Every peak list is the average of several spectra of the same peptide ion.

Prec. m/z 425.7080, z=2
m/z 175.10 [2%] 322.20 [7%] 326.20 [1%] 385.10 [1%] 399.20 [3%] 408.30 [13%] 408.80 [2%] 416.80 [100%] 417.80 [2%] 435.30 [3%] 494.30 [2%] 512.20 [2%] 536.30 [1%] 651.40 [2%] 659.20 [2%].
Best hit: QADTIM[Oxidation]R
ID confidence: 0.99
Theoretical neutral mass: 849.4015 Da; Species: Schizosaccharomyces pombe; Order not fixed by the main ion series: Q1-T4
Marked peaks:
175.10,y1
322.20,y2
399.20,b4-NH3
416.80,precursor-H2O^2
435.30,y3
512.20,b5-NH3

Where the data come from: The material is from Schizosaccharomyces pombe. The fragmentation method was CID. Low-resolution MS/MS; allow 0.5 m/z on fragment masses.